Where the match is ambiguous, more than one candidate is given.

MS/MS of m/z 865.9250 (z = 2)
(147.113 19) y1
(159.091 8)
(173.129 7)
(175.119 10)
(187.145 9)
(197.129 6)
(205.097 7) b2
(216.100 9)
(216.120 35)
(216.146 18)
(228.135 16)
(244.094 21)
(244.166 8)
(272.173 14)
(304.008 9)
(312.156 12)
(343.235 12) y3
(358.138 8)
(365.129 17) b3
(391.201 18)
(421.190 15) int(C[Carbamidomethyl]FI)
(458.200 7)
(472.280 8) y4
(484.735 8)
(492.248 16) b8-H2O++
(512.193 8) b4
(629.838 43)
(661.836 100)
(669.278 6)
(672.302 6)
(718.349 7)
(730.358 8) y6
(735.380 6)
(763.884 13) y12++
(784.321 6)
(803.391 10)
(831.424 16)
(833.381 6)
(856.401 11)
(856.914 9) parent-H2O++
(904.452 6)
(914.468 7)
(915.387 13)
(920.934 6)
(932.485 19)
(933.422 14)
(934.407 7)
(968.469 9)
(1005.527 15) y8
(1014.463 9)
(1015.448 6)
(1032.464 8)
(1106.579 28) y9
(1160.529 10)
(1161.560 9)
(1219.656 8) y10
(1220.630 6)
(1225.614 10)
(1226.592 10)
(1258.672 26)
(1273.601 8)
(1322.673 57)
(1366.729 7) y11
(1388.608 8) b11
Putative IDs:
* GFC[Carbamidomethyl]FITFKEEEPVK (prob. 0.99)
Modifications: carbamidomethylation on C3
Elemental formula: C81H119N17O23S
Share of listed intensity explained: 23%
Bonds covered: 9 of 13
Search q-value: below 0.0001
Source protein: Heterogeneous nuclear ribonucleoprotein D0 (HNRNPD, A0A3Q1M8I4)
Position in protein: 272-285
Measured neutral mass: 1729.835 Da
Residues the ladder does not order: G1-F2, F7-K8, P12-V13

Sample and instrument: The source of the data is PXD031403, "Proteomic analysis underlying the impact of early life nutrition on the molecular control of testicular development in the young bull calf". The sample derives from Bos taurus. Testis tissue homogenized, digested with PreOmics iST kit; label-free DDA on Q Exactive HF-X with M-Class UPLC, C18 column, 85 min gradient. Sample conditions: material: testes parenchyma. The digesting enzyme was trypsin. Ions fragmented via HCD.